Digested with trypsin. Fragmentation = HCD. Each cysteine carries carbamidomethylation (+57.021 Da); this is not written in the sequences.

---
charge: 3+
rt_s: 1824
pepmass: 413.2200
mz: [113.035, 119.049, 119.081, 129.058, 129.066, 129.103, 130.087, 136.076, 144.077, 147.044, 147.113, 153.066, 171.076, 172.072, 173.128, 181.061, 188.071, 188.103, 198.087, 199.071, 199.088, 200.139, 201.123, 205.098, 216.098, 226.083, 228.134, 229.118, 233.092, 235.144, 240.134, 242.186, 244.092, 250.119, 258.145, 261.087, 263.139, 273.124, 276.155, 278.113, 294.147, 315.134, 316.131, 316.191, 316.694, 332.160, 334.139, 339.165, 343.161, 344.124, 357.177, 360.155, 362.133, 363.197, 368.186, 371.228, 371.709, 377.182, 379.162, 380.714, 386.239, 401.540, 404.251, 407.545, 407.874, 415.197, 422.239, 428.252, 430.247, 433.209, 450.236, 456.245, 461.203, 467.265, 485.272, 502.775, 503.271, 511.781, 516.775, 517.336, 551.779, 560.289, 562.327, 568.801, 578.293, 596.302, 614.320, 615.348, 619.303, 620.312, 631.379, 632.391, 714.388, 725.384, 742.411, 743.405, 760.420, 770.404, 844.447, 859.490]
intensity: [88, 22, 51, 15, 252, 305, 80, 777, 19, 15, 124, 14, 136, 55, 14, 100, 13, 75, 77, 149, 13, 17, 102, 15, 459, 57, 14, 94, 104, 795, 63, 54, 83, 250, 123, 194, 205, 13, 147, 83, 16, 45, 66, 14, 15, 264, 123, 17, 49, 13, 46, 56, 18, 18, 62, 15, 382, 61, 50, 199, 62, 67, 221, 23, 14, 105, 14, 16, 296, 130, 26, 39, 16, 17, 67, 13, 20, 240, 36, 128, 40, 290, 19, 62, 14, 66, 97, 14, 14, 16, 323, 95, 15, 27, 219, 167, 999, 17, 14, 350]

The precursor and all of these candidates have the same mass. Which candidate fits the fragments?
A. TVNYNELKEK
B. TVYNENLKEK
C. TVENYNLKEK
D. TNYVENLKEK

Choose D, TNYVENLKEK.

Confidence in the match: secure
Peak labels:
| m/z | ion |
|---|---|
| 760.420 | y6 |
| 235.144 | int. YV-28 |
| 136.076 | immonium Y |
| 216.098 | b2 |
| 371.709 | y6-18^2 |
| 859.490 | y7 |
| 631.379 | y5 |
| 129.103 | y1-18 |
| 430.247 | y7^2 |
| 560.289 | y9-17^2 |
| 250.119 | int. NY-28 |
| 511.781 | y8^2 |
| 404.251 | y3 |
| 742.411 | y6-18 |
| 263.139 | int. YV |
| 380.714 | y6^2 |
| 199.071 | b2-17 |
| 276.155 | y2 |
| 517.336 | y4 |
| 147.113 | y1 |
| 258.145 | y2-18 |
| 201.123 | int. VE-28 |
| 229.118 | int. VE |
| 244.092 | int. EN |
| 278.113 | int. NY |
| 130.087 | y1-17 |
| 198.087 | b2-18 |
| 188.103 | a2 |
| 485.272 | int. ENLK |
| 386.239 | y3-18 |
| 568.801 | y9^2 |
| 377.182 | int. NYV |
| 226.083 | int. EN-18 |
| 242.186 | int. LK |
| 379.162 | b3 |
| 343.161 | int. VEN |
| 357.177 | int. ENL |
| 456.245 | int. VENL |
| 407.545 | p-17^3 |
| 503.271 | y8-17^2 |
| 362.133 | b3-17 |
| 339.165 | int. ENL-18 |
| 200.139 | int. NL-28 |
| 461.203 | b4-17 |
| 371.228 | int. LKE |
| 228.134 | int. NL |
| 316.191 | y5^2 |
| 502.775 | y8-18^2 |
| 199.088 | b2-18+i |